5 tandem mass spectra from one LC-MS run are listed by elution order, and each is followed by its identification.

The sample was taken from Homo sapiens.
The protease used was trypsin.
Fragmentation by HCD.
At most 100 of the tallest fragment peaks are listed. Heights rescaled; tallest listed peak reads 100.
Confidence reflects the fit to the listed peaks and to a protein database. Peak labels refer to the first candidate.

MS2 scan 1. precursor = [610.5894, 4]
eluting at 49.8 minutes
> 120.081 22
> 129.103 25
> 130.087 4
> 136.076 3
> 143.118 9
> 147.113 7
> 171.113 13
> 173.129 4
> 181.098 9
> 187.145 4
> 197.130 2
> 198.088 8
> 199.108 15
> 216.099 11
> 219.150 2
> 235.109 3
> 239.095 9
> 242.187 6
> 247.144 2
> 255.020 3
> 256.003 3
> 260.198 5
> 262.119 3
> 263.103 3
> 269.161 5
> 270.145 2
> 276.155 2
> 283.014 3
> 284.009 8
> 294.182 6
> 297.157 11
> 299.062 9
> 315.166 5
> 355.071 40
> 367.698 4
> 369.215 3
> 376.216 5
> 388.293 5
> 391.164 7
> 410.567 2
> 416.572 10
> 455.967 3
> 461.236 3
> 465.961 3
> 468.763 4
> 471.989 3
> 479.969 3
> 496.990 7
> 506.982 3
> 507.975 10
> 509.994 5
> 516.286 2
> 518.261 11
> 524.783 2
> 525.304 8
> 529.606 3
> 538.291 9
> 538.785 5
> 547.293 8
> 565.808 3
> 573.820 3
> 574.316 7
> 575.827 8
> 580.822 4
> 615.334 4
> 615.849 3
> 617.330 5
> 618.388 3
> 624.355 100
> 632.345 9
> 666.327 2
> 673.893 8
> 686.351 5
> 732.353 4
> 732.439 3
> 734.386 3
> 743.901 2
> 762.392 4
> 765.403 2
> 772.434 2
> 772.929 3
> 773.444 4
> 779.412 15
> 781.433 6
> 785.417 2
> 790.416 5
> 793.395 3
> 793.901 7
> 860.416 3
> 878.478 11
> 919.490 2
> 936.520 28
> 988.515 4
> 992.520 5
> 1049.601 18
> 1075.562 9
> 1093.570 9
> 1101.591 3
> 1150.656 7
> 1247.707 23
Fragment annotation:
mz,ion
147.11,y1 +K
260.20,y2 +I
388.29,y3 +K
618.39,y5 +TE
936.52,y8 +GFN
468.76,y8^2+
1049.60,y9 +I
525.30,y9^2+
1150.66,y10 +T
575.83,y10^2+
1247.71,y11 +P
624.36,y11^2+
416.57,y11^3+
673.89,y12^2+ +V
781.43,y14^2+ +NT
242.19,b2 +LK
632.35,b5 +FNE
779.41,b6 +F
878.48,b7 +V
992.52,b8 +N
1093.57,b9 +T
547.29,b9^2+
129.10,y1-H2O
130.09,y1-NH3
919.49,y8-NH3
615.85,y11-NH3^2+
772.43,y14-H2O^2+
772.93,y14-NH3^2+
762.39,b6-NH3
1075.56,b9-H2O
538.29,b9-H2O^2+
743.90,b13-NH3^2+
143.12,int(IG-CO)
171.11,int(IG)
181.10,int(PT-H2O)
197.13,int(VP)
198.09,int(NT-H2O)
199.11,int(PT)
216.10,int(NT)
219.15,int(FV-CO)
247.14,int(FV)
262.12,int(FN)
297.16,int(VNT-H2O)
315.17,int(VNT)
369.22,int(PTIG)
391.16,int(FNE)
516.29,int(PTIGF)
120.08,F immonium
Best hit: LKFNEFVNTVPTIGFNTEKIK - firm, 99%
Cleavages seen: 14 of 20

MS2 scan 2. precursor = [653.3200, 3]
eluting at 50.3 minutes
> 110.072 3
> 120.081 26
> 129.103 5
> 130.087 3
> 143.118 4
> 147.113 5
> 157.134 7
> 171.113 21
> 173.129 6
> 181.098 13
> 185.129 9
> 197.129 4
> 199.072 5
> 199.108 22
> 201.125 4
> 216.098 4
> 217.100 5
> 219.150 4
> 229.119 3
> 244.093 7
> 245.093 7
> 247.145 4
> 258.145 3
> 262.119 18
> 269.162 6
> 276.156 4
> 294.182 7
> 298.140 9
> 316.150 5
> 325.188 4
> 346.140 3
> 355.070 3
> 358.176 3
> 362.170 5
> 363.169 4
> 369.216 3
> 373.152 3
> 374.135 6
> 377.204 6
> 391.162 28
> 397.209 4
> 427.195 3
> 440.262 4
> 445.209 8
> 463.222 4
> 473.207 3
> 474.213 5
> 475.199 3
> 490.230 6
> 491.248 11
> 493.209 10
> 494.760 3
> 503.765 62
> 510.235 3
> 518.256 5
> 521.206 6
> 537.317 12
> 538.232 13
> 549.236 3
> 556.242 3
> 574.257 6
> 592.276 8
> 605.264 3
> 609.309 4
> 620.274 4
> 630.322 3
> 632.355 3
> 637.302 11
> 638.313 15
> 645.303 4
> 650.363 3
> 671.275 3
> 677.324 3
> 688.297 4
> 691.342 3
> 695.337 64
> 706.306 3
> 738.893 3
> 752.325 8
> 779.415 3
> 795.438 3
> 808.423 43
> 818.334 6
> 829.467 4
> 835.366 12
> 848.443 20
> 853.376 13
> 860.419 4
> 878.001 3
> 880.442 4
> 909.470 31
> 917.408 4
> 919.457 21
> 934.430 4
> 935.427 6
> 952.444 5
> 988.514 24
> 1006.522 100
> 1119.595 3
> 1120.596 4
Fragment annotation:
mz,ion
147.11,y1 +K
276.16,y2 +E
377.20,y3 +T
491.25,y4 +N
638.31,y5 +F
695.34,y6 +G
808.42,y7 +I
909.47,y8 +T
1006.52,y9 +P
503.77,y9^2+
262.12,b2 +FN
391.16,b3 +E
538.23,b4 +F
637.30,b5 +V
752.33,b6 +N[Deamidated]
853.38,b7 +T
952.44,b8 +V
129.10,y1-H2O
130.09,y1-NH3
258.15,y2-H2O
677.32,y6-H2O
988.51,y9-H2O
494.76,y9-H2O^2+
245.09,b2-NH3
373.15,b3-H2O
374.14,b3-NH3
521.21,b4-NH3
620.27,b5-NH3
835.37,b7-H2O
934.43,b8-H2O
363.17,a3
510.24,a4
143.12,int(IG-CO)
171.11,int(IG)
173.13,int(TV-CO)
181.10,int(PT-H2O)
197.13,int(VP)
199.11,int(PT)
201.13,int(TV)
216.10,int(NT)
219.15,int(FV-CO)
244.09,int(NE)
247.15,int(FV)
298.14,int(VN[Deamidated]T-H2O)
316.15,int(VN[Deamidated]T)
362.17,int(FVN[Deamidated])
369.22,int(PTIG)
463.22,int(FVN[Deamidated]T)
490.23,int(NEFV)
630.32,int(PTIGFN)
120.08,F immonium
Best hit: FNEFVN[Deamidated]TVPTIGFNTEK - good, 90%
Cleavages seen: 15 of 16

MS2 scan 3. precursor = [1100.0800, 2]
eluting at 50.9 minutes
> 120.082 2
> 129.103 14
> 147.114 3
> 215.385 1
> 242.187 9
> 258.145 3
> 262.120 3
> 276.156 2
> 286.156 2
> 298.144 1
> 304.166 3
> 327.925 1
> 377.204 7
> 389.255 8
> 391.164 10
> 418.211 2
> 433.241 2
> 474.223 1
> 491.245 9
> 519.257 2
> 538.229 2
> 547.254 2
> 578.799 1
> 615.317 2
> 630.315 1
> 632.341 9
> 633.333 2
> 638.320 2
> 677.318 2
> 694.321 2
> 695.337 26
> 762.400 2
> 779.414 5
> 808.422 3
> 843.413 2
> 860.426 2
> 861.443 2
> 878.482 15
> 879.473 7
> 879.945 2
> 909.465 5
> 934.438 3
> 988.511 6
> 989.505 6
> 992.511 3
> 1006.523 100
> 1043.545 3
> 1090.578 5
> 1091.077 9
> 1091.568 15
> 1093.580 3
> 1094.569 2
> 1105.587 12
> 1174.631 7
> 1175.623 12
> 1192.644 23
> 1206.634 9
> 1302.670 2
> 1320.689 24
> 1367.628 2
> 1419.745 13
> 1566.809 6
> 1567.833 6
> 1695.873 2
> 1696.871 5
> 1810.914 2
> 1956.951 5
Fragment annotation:
mz,ion
147.11,y1 +K
276.16,y2 +E
377.20,y3 +T
491.25,y4 +N
638.32,y5 +F
695.34,y6 +G
808.42,y7 +I
909.47,y8 +T
1006.52,y9 +P
1105.59,y10 +V
1206.63,y11 +T
1320.69,y12 +N
1419.75,y13 +V
1566.81,y14 +F
1695.87,y15 +E
1956.95,y17 +FN
242.19,b2 +LK
389.26,b3 +F
632.34,b5 +NE
779.41,b6 +F
878.48,b7 +V
992.51,b8 +N
1093.58,b9 +T
1192.64,b10 +V
129.10,y1-H2O
258.15,y2-H2O
474.22,y4-NH3
677.32,y6-H2O
988.51,y9-H2O
989.51,y9-NH3
1302.67,y12-H2O
615.32,b5-NH3
861.44,b7-NH3
1174.63,b10-H2O
1175.62,b10-NH3
1090.58,parent-H2O^2+
1091.08,parent-NH3^2+
262.12,int(FN)
391.16,int(FNE)
519.26,int(KFNE)
538.23,int(FNEF)
120.08,F immonium
1696.87,y15 13C
Best hit: LKFNEFVNTVPTIGFNTEK with an M+1 precursor - good, 90%
Cleavages seen: 17 of 18

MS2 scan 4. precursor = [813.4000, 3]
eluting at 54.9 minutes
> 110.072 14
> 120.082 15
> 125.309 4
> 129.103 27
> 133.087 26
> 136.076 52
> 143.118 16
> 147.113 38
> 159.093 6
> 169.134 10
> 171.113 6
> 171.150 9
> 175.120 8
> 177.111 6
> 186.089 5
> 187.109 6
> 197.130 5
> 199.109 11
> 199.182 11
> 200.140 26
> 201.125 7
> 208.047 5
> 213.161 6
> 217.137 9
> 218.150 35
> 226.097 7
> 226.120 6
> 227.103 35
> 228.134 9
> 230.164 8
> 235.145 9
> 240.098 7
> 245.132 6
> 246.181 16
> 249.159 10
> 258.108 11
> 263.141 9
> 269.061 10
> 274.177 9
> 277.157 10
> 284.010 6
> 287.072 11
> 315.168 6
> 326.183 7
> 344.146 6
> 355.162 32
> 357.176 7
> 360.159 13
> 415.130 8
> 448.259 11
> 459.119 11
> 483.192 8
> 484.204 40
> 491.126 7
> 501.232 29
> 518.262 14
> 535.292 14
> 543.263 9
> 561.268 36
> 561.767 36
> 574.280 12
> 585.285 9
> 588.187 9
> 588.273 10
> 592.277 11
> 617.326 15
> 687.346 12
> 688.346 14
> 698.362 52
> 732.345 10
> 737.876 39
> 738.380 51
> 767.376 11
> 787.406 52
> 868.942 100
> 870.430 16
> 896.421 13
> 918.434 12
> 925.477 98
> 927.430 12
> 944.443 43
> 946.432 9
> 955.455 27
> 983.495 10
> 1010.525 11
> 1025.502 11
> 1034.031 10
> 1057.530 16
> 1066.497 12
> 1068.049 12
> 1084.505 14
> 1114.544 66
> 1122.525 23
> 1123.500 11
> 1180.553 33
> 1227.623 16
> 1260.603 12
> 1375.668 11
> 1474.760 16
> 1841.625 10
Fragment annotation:
mz,ion
147.11,y1 +K
218.15,y2 +A
1375.67,y12
688.35,y12^2+
1474.76,y13 +V
737.88,y13^2+
787.41,y14^2+ +V
868.94,y15^2+ +Y
925.48,y16^2+ +I
1010.53,y18^2+ +GI
1068.05,y19^2+ +D
129.10,y1-H2O
200.14,y2-H2O
201.13,y2-NH3
1057.53,y9-NH3
946.43,b8-H2O
136.08,Y immonium
738.38,y13^2+ 13C
Best hit: [Acetyl]-C[Carbamidomethyl]TDGIIYVVDSVDVDRLEEAK - good, 90%
Cleavages seen: 9 of 20

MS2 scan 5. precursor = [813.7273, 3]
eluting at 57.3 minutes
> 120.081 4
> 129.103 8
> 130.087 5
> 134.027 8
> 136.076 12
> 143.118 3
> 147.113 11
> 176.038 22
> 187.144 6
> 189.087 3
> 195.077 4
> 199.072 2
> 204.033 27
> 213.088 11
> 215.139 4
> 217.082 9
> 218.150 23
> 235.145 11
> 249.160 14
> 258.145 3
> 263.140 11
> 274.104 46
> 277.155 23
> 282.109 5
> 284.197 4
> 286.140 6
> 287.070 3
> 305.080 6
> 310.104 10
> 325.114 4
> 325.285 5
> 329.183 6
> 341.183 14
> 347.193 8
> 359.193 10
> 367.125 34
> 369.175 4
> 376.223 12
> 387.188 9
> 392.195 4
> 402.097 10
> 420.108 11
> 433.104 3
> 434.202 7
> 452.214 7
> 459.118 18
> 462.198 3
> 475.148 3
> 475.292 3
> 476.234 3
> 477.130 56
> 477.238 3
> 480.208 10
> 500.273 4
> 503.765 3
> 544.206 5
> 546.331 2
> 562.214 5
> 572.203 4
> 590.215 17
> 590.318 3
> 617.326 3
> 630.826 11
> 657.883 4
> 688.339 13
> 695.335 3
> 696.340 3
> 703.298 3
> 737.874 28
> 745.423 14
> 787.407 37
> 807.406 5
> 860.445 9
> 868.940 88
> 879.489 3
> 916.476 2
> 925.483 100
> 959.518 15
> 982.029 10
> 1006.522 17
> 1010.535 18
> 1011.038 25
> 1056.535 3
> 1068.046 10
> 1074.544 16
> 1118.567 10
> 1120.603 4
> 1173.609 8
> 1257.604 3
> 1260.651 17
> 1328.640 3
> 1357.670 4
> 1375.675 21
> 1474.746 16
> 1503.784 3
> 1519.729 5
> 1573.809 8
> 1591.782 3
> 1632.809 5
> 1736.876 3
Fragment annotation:
mz,ion
147.11,y1 +K
218.15,y2 +A
347.19,y3 +E
476.23,y4 +E
745.42,y6 +RL
860.45,y7 +D
959.52,y8 +V
1074.54,y9 +D
1173.61,y10 +V
1260.65,y11 +S
630.83,y11^2+
1375.68,y12 +D
688.34,y12^2+
1474.75,y13 +V
737.87,y13^2+
1573.81,y14 +V
787.41,y14^2+
1736.88,y15 +Y
868.94,y15^2+
925.48,y16^2+ +I
982.03,y17^2+ +I
1010.54,y18^2+ +G
1068.05,y19^2+ +D
1118.57,y20^2+ +T
129.10,y1-H2O
130.09,y1-NH3
329.18,y3-H2O
1056.54,y9-H2O
1357.67,y12-H2O
916.48,y16-H2O^2+
189.09,int(TD-CO)
199.07,int(TD-H2O)
217.08,int(TD)
235.15,int(YV-CO)
249.16,int(IY-CO)
263.14,int(YV)
274.10,int(TDG)
277.16,int(IY)
284.20,int(GII)
286.14,int(DGI)
376.22,int(IYV)
387.19,int(TDGI)
475.29,int(IYVV)
477.24,int(YVVD)
136.08,Y immonium
1011.04,y18^2+ 13C
Best hit: [Carbamyl]-C[Carbamidomethyl]TDGIIYVVDSVDVDRLEEAK - firm, 99%
Cleavages seen: 19 of 20